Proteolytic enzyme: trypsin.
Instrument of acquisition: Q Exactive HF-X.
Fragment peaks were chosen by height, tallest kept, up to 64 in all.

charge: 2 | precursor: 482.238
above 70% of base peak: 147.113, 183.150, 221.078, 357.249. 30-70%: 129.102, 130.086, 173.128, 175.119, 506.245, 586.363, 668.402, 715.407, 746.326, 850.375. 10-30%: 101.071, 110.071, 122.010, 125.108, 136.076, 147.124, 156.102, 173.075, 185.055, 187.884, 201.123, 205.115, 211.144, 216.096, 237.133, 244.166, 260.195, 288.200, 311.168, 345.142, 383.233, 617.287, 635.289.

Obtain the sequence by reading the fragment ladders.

Since the precursor at m/z 482.238 has charge 2+, its neutral mass is 962.461 Da.

y series from the C-terminal end, starting value H2O + H+ (19.018):
y1 147.113: +128.095 = K
y2 260.195: +113.082 = L/I
y3 357.249: +97.054 = P
y4 506.245: +148.996 = C(+45.99)
y5 635.289: +129.044 = E
y7 850.375: +215.086 = possibly N + T, or Q + S (order not shown)
MH+ minus the last y ion: 113.09 = L/I

Partial sequence: L{215.086}EC(mmts)PLK. Each L may be isoleucine.

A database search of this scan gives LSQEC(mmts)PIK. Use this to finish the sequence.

SQ accounts for the 215.086 gap (calc. 215.091).
Calculated mass 962.457 Da; observed 962.461 Da.

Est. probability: 99%
Matched peaks: {"101.07": "immonium Q", "129.10": "y1-H2O", "130.09": "y1-NH3", "147.11": "y1", "173.13": "a2", "183.15": "int. PI-CO", "201.12": "b2", "211.14": "int. PI", "216.10": "int. SQ", "260.20": "y2", "311.17": "b3-H2O", "345.14": "int. SQE", "357.25": "y3", "506.25": "y4", "635.29": "y5", "746.33": "y6-NH3", "850.38": "y7"}